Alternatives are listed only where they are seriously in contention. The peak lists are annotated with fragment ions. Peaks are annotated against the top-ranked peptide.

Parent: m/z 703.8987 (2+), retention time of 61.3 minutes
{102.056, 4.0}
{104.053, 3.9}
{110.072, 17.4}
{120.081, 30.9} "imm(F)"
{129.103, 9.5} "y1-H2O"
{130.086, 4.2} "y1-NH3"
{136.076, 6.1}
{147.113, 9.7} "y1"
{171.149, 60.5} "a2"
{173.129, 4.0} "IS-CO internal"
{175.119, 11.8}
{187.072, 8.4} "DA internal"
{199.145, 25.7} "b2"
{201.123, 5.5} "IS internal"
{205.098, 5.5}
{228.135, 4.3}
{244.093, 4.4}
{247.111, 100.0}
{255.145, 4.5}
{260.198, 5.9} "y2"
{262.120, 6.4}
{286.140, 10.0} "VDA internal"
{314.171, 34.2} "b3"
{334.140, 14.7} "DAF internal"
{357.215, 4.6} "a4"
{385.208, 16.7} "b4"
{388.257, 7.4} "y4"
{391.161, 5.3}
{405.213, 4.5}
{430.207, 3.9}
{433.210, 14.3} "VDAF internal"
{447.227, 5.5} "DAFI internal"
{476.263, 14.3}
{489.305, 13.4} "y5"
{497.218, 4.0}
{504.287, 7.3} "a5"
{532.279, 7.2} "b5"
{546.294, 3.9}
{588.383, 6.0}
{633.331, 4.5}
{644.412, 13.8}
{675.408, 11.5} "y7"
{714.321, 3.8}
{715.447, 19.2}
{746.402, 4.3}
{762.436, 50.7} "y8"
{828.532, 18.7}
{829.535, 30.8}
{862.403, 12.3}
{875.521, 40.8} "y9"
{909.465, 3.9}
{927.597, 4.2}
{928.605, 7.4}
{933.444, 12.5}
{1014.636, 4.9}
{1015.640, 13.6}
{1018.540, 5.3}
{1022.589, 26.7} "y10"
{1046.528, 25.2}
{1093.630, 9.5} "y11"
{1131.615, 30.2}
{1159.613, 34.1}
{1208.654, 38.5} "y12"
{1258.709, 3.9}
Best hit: VVDAFISSVTGALK - 0.99
Formula: C64H107N15O20 | Calculated monoisotopic mass: 1405.7817 Da | Precursor mass error: +0.8 ppm | Matched intensity: 51% | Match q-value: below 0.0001 | From protein: DNA-binding protein HU-beta (hupB, A0A6L9JJL4)
Probable second peptide in the scan: FGGESVLAGSIIVR [z=2] - y1 175.12, b2 205.10, b3 262.12, b4 391.16, y6 644.41, y7 715.45, y8 828.53, y9 927.60, y10 1014.64, b12 1131.62

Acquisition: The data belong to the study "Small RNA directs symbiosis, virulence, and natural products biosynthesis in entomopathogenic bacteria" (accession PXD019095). Sampled organism(s): Photorhabdus laumondii. Protease used: trypsin. The instrument in this experiment was Q Exactive.